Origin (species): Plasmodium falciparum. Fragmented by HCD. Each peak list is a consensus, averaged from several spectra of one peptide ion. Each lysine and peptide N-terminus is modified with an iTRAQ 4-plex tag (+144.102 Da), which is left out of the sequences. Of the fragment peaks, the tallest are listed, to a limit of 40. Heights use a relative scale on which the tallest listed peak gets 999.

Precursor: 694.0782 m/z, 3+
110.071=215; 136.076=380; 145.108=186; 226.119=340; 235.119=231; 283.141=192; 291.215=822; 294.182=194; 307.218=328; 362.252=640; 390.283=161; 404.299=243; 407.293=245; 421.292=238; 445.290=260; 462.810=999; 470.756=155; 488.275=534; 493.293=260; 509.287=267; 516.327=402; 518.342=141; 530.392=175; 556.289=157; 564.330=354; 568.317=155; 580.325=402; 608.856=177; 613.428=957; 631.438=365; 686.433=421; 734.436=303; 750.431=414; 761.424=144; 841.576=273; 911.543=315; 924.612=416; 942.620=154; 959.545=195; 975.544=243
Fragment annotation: 291.22 -> y1, 362.25 -> y2, 509.29 -> y3, 580.33 -> y4, 750.43 -> y6, 975.54 -> y8, 488.28 -> y8++, 530.39 -> b2, 631.44 -> b3, 841.58 -> b5, 421.29 -> b5++, 942.62 -> b6, 445.29 -> y3-CH4SO, 516.33 -> y4-CH4SO, 686.43 -> y6-CH4SO, 911.54 -> y8-CH4SO, 613.43 -> b3-H2O, 307.22 -> b3-H2O++, 924.61 -> b6-H2O, 462.81 -> b6-H2O++, 226.12 -> internal PQ, 283.14 -> internal PQG, 136.08 -> Imm-Y, 145.11 -> whole tag
Assignment: KLTPITYPQGLAM[Oxidation]AK, 0.99
Chemical formula: C87[13C]9H162N21[15N]3O24S
Monoisotopic mass: 2079.2128 Da
Intensity explained: 74%
Cleavages seen: 10 of 14
Residues the ladder does not order: K1-L2, P4-I5, P8-Q9, G10-L11